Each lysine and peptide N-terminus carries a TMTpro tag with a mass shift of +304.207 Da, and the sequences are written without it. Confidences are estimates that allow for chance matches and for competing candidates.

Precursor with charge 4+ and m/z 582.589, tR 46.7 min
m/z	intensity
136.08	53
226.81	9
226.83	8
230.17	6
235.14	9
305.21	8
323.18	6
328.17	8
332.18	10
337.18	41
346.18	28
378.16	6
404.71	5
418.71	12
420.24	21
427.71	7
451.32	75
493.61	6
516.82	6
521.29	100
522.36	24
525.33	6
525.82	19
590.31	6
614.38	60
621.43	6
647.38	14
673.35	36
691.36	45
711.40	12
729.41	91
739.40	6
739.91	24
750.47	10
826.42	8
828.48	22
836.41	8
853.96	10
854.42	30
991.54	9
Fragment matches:
cleaved tag	305.21
y1	451.32
b4-H2O^2	516.82
b2	521.29
y2	522.36
b4^2	525.82
y3	621.43
b7^2	711.40
b8^2	739.91
y4	750.47
b10^2	853.96
Assignment: SEPKDQQGVEVAK - secure, 99%
Modified residues: only the fixed ones; Formula: C83[13C]21H174N20[15N]6O32; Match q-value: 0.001; Species: Bdellovibrio bacteriovorus; Measured neutral mass: 2326.327 Da

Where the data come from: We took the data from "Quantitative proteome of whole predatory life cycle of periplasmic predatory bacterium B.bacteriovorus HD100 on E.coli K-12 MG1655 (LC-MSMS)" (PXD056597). The material is from Bdellovibrio bacteriovorus HD100. Sample details: strain: HD100 and K-12 MG1655; material: cell pellet; genotype: wild type; medium: Ca/HEPES buffer. enzyme=trypsin. Measured on Orbitrap Fusion Lumos.